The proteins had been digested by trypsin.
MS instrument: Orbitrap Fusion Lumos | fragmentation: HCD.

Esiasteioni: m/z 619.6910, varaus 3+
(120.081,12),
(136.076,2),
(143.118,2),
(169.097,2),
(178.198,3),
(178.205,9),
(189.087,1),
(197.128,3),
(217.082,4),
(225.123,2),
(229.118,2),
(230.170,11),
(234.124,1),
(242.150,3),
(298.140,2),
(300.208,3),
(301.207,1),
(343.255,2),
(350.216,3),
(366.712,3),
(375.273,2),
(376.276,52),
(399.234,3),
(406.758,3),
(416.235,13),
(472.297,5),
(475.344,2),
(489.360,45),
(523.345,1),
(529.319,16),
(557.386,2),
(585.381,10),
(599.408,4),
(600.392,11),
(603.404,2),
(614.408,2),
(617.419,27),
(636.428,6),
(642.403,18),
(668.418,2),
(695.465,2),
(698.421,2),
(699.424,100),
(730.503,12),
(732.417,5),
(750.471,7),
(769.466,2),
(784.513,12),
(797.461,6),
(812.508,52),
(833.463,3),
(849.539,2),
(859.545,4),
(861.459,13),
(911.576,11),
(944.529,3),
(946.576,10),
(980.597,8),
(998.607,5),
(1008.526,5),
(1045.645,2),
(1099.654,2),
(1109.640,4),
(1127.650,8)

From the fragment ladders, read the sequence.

Precursor neutral mass is 1856.051 Da (m/z 619.6910, charge state 3+).

The y series goes from the C-terminus, and its starting value is water plus a proton (19.018):
y1 376.276: +357.258 = K(+229.16)
y2 489.360: +113.084 = L/I
y3 636.428: +147.068 = F
y4 750.471: +114.043 = N
y5 849.539: +99.068 = V
What is left from the last y ion to MH+: 1007.52 = a gap, not read here

b series, N-terminal residue first, counted from a proton (1.007):
b1 343.255: +342.248 = L/I with the terminal +229.16
b2 472.297: +129.042 = E
b3 585.381: +113.084 = L/I
b4 732.417: +147.036 = M(+15.99)
b5 861.459: +129.042 = E
b6 1008.526: +147.067 = F

For the matched peptide, [TMT6plex]-LEIM[Oxidation]EFVNFLK[TMT6plex], the calculated mass is 1856.052 Da. Caveat: nothing in these steps tells L from I.

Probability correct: 0.99
Fragment matches:
| m/z | ion |
|---|---|
| 376.276 | y1 |
| 489.360 | y2 |
| 636.428 | y3 |
| 750.471 | y4 |
| 849.539 | y5 |
| 343.255 | b1 |
| 472.297 | b2 |
| 585.381 | b3 |
| 732.417 | b4 |
| 861.459 | b5 |
| 1008.526 | b6 |
| 668.418 | b4-CH4SO |
| 797.461 | b5-CH4SO |
| 944.529 | b6-CH4SO |
| 557.386 | a3 |
| 833.463 | a5 |
| 120.081 | Imm-F |
| 230.170 | cleaved tag |
Further peaks fit a co-eluting peptide: [TMT6plex]-ADLLGIVSELQLK[TMT6plex], 3+, precursor 619.72. Ions: b2 416.235, b3 529.319, y3 617.419, b4 642.403, b5 699.424, y4 730.503, b6 812.508, y5 859.545, b7 911.576, y6 946.576, b8 998.607, y7 1045.645, b9 1127.650